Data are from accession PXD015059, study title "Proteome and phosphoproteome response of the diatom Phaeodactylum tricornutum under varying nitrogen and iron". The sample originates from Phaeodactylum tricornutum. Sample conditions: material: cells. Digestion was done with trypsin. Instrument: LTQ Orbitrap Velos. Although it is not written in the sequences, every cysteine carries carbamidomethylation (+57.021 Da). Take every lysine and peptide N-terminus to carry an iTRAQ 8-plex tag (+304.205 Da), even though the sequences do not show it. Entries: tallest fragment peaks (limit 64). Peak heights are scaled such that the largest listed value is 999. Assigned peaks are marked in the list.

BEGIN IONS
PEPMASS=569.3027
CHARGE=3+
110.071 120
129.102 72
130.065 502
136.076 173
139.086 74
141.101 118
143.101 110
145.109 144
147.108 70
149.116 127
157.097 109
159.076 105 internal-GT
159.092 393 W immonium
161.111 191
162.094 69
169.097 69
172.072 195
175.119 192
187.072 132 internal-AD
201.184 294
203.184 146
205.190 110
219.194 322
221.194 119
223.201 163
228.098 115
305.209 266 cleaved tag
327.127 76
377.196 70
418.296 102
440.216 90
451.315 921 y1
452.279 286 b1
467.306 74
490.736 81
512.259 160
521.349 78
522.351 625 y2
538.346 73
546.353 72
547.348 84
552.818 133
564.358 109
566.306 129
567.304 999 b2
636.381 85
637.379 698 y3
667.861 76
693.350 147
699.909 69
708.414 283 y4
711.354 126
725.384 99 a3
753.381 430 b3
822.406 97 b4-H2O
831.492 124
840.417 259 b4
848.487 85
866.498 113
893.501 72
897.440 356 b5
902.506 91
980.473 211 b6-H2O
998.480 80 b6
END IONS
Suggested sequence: FDWSGTADAK [99%]
Mods: only the fixed ones
Formula: C63[13C]14H116N18[15N]2O23
Explained intensity: 51%
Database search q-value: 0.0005
Protein's organism: Phaeodactylum tricornutum
Order taken from the database: none